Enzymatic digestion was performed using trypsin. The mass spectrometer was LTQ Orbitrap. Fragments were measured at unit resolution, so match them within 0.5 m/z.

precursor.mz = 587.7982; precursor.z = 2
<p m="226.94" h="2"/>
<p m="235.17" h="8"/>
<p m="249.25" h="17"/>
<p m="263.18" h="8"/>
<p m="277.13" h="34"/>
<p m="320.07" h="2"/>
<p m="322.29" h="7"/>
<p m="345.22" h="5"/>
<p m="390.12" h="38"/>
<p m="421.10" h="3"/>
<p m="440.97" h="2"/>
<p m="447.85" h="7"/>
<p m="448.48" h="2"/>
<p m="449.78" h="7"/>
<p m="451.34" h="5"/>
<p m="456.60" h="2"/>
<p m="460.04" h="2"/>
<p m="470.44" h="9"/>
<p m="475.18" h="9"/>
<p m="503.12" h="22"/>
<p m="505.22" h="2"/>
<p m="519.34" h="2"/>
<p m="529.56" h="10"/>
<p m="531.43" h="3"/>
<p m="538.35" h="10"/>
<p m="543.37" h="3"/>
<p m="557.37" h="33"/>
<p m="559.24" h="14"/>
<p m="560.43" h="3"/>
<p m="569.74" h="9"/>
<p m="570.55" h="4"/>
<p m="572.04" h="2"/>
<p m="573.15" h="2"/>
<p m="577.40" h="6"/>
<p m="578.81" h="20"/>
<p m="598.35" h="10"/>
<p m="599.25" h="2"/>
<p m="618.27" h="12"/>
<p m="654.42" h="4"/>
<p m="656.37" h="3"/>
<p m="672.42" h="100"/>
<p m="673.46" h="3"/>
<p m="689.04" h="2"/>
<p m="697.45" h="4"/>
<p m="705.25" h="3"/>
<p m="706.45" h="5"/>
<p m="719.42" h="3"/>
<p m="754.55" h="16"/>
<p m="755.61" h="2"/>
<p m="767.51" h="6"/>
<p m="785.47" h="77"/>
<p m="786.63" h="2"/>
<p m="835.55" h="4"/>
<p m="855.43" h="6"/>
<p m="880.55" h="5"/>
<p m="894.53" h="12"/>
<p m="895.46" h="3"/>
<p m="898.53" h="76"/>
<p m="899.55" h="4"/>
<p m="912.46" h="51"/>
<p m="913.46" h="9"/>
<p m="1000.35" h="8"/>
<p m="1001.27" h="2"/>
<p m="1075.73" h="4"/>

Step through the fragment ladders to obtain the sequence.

The uncharged mass of the precursor at m/z 587.7982 (2+) is 1173.582 Da.

Starting from water plus a proton (19.018), the y series reads from the C-terminus:
y2 322.29: +303.27 = tentatively F + R, or M(+15.99) + R, order unknown
y3 451.34: +129.05 = E
y4 598.35: +147.01 = F
y5 697.45: +99.10 = V
y6 754.55: +57.10 = G
y7 855.43: +100.88 = T
y8 912.46: +57.03 = G
What remains between the final y ion and the whole peptide (MH+)? 262.13 = tentatively D + F, or D + M(+15.99), or M + M, or V + Y, order unknown

In the b series, reading runs from the N-terminus and begins at a proton (1.007):
b2 263.18: +262.17 = tentatively D + F, or D + M(+15.99), or M + M, or V + Y, order unknown
b3 320.07: +56.89 = G
b4 421.10: +101.03 = T
b? 577.40: +156.30 = tentatively R, or G + V, order unknown

So far the sequence reads {262.17}GTGVFE{303.27}, with masses in place of the unread parts.

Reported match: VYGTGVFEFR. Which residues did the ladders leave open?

VY weighs 262.132, for the gap of 262.17.
FR weighs 303.170, for the gap of 303.27.
Its calculated mass is 1173.582 Da, and the precursor gives 1173.582.

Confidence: 0.99
Annotation: a2 (235.17), b2 (263.18), b3 (320.07), y2 (322.29), b4 (421.10), y3 (451.34), y9^2+ (538.35), b6-H2O (559.24), b6-H2O 13C (560.43), b6 (577.40), precursor-H2O^2+ (578.81), y4 (598.35), y4 13C (599.25), y5 (697.45), b7-H2O (706.45), y6 (754.55), y6 13C (755.61), b8-H2O (835.55), y7 (855.43), y8-H2O (894.53), y8 (912.46), y8 13C (913.46)